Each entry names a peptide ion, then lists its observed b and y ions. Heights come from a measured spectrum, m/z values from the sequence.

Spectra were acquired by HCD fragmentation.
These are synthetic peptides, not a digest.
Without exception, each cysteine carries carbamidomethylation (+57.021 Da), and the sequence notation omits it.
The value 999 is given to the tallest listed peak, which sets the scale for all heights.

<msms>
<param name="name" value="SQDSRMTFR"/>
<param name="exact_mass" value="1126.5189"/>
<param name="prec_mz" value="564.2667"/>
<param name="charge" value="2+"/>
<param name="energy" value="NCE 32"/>
<mzs>175.1190 216.0979 322.1874 331.1248 399.2080 423.2350 456.7214 520.7507 554.2755 574.2579 797.4087 806.3461 912.4356 953.4146</mzs>
<intensities>400 120 50 40 999 60 210 50 120 50 160 40 330 130</intensities>
<assignment>"y1" "b2" "y2" "b3" "y6²⁺" "y3" "y7²⁺" "y8²⁺" "y4" "b5" "y6" "b7" "y7" "b8"</assignment>
</msms>

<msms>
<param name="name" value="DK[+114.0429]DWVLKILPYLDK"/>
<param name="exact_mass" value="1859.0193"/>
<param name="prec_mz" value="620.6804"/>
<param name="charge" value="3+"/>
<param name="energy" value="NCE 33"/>
<mzs>147.1128 262.1397 318.1736 358.1721 375.2238 473.1991 495.3051 538.2871 551.8472 556.8086 601.3813 635.3399 659.2784 694.4210 748.4240 751.9345 758.3468 861.5081 871.4308 989.6030 999.5258 1102.6870 1112.6099 1201.7555</mzs>
<intensities>130 180 70 70 160 60 90 60 70 50 50 999 30 150 340 430 100 330 140 150 70 110 50 30</intensities>
<assignment>"y1" "y2" "y5²⁺" "b2" "y3" "b3" "y8²⁺" "y4" "y9²⁺" "b8²⁺" "y10²⁺" "y5" "b4" "y11²⁺" "y6" "y12²⁺" "b5" "y7" "b6" "y8" "b7" "y9" "b8" "y10"</assignment>
</msms>

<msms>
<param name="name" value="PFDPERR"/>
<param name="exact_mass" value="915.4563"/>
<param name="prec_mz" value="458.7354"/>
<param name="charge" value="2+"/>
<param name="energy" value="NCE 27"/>
<mzs>175.1190 245.1284 279.1613 331.2201 336.6748 360.1554 410.2090 557.3154 586.2507 672.3423 742.3519 819.4108</mzs>
<intensities>280 110 999 200 80 260 80 260 90 70 50 40</intensities>
<assignment>"y1" "b2" "y4²⁺" "y2" "y5²⁺" "b3" "y6²⁺" "y4" "b5" "y5" "b6" "y6"</assignment>
</msms>

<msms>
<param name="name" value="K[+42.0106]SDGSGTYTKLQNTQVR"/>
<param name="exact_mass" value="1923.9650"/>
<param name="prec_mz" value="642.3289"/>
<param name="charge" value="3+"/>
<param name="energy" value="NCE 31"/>
<mzs>175.1190 258.1448 274.1874 373.1718 402.2459 429.7432 493.7907 503.2936 517.2253 544.3146 574.2467 617.3365 625.8462 676.3701 704.8808 745.3951 748.3968 776.9075 826.3997 834.4210 858.4792 877.9370 939.4054 986.5742 1087.6218 1250.6852</mzs>
<intensities>90 250 20 140 50 20 130 70 20 120 20 280 140 50 270 410 180 609 80 969 519 999 20 200 210 80</intensities>
<assignment>"y1" "b2" "y2" "b3" "y3" "y7²⁺" "y8²⁺" "y4" "b5" "y9²⁺" "b6" "y5" "y10²⁺" "y11²⁺" "y12²⁺" "y6" "y13²⁺" "y14²⁺" "b15²⁺" "y15²⁺" "y7" "y16²⁺" "b9" "y8" "y9" "y10"</assignment>
</msms>

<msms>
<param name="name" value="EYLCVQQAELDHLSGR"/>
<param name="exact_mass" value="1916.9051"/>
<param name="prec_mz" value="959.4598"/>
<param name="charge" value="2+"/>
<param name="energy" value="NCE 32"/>
<mzs>175.1190 232.1404 293.1132 319.1725 406.1973 432.2565 566.2279 569.3154 627.3153 665.2963 676.8495 684.3423 756.8648 793.3549 797.4265 813.4069 894.9385 921.4135 926.4690 992.4506 997.5061 1125.5647 1253.6233 1352.6917 1486.6631 1512.7224 1599.7472 1625.8064</mzs>
<intensities>90 150 629 460 250 250 150 999 50 90 80 360 200 40 360 190 40 30 410 30 729 480 789 380 30 220 40 60</intensities>
<assignment>"y1" "y2" "b2" "y3" "b3" "y4" "b4" "y5" "y11²⁺" "b5" "y12²⁺" "y6" "y13²⁺" "b6" "y7" "y14²⁺" "y15²⁺" "b7" "y8" "b8" "y9" "y10" "y11" "y12" "b12" "y13" "b13" "y14"</assignment>
</msms>

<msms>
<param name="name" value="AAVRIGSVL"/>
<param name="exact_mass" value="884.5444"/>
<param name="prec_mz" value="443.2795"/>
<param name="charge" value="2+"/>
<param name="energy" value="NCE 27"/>
<mzs>132.1019 143.0815 231.1703 242.1499 328.1979 398.2510 488.3079 511.3351 568.3566 644.4090 655.3886 743.4774 754.4570 814.5145</mzs>
<intensities>619 110 90 10 40 80 10 40 90 140 789 350 999 80</intensities>
<assignment>"y1" "b2" "y2" "b3" "b7²⁺" "b4" "y5" "b5" "b6" "y6" "b7" "y7" "b8" "y8"</assignment>
</msms>

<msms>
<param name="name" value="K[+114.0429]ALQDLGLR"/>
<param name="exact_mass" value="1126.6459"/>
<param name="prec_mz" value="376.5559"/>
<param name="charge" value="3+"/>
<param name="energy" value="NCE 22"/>
<mzs>175.1190 214.1368 229.6579 278.1661 288.2030 314.1823 335.6796 345.2245 351.2007 392.2216 427.2664 458.3085 555.3250 573.3355 670.3519 701.3940</mzs>
<intensities>100 20 30 40 70 270 70 999 30 10 270 190 80 420 579 130</intensities>
<assignment>"y1" "b3²⁺" "y4²⁺" "b4²⁺" "y2" "b2" "b5²⁺" "y3" "y6²⁺" "b6²⁺" "b3" "y4" "b4" "y5" "b5" "y6"</assignment>
</msms>

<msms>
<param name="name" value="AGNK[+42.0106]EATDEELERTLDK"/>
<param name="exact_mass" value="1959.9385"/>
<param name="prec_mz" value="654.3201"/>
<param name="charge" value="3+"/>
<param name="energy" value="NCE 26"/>
<mzs>129.0659 147.1128 243.1088 262.1397 316.6899 413.2143 437.7533 542.2569 566.7958 613.2940 624.3093 632.3726 674.8332 710.3517 774.8730 859.9258 874.4993 907.9238 916.9473 945.4580 1132.5845</mzs>
<intensities>50 60 60 40 20 150 20 60 70 20 50 10 250 779 999 480 30 30 140 120 10</intensities>
<assignment>"b2" "y1" "b3" "y2" "y5²⁺" "b4" "y7²⁺" "b5" "y9²⁺" "b6" "y10²⁺" "y5" "y11²⁺" "y12²⁺" "y13²⁺" "y14²⁺" "y7" "b16²⁺" "y15²⁺" "y16²⁺" "y9"</assignment>
</msms>

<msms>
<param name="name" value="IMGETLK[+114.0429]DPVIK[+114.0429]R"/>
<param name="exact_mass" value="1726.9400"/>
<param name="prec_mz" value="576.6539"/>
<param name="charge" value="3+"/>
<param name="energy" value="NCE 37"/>
<mzs>175.1190 245.1318 302.1533 363.7347 417.2568 530.3409 532.2435 542.3171 598.8591 629.4093 726.4621 742.4150 841.4890 1083.6270 1196.7109 1297.7587</mzs>
<intensities>110 60 30 50 110 260 20 30 10 110 999 10 340 150 30 20</intensities>
<assignment>"y1" "b2" "b3" "y5²⁺" "y2" "y3" "b5" "y7²⁺" "y8²⁺" "y4" "y5" "y11²⁺" "y6" "y7" "y8" "y9"</assignment>
</msms>

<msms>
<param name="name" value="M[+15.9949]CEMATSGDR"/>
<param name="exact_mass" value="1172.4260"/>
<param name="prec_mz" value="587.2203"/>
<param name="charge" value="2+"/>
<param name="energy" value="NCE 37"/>
<mzs>175.1190 290.1459 308.0733 347.1674 434.1994 437.1159 535.2471 568.1564 606.2842 737.3246 866.3672 1026.3979</mzs>
<intensities>460 20 480 120 330 430 619 40 859 999 739 280</intensities>
<assignment>"y1" "y2" "b2" "y3" "y4" "b3" "y5" "b4" "y6" "y7" "y8" "y9"</assignment>
</msms>